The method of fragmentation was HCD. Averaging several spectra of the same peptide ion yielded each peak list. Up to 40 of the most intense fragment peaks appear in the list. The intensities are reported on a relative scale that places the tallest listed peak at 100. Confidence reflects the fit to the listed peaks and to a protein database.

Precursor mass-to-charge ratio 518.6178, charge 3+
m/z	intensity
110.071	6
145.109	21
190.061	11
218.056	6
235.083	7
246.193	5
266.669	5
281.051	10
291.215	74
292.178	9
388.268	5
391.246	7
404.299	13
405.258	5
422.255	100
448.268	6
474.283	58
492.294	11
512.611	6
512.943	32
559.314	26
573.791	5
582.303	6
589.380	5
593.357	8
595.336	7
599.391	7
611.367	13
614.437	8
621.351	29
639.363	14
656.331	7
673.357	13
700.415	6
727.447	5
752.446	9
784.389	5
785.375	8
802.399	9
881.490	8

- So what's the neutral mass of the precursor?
  1552.832 Da. Working: subtract the proton mass 1.00728 from the m/z, then multiply by 3.

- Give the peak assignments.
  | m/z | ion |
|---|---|
| 291.215 | y1 |
| 422.255 | y2 |
| 559.314 | y3 |
| 673.357 | y4 |
| 802.399 | y5 |
| 582.303 | y8^2 |
| 292.178 | b1 |
| 391.246 | b2 |
| 492.294 | b3 |
| 639.363 | b4 |
| 752.446 | b5 |
| 881.490 | b6 |
| 656.331 | y4-17 |
| 784.389 | y5-18 |
| 785.375 | y5-17 |
| 573.791 | y8-17^2 |
| 474.283 | b3-18 |
| 621.351 | b4-18 |
| 611.367 | a4 |
| 512.611 | parent-18^3 |
| 512.943 | parent-17^3 |
| 110.071 | imm. H |
| 145.109 | cleaved tag |

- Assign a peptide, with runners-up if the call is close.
  [iTRAQ4plex]-FVTFIENHMK[iTRAQ4plex], probability 99%

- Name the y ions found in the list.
  y1, y2, y3, y4, y5 and y8.

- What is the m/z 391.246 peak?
  Peak at m/z 391.246, assigned b2: the first 2 residues (FV), charge 1+.

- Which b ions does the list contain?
  b1, b2, b3, b4, b5 and b6.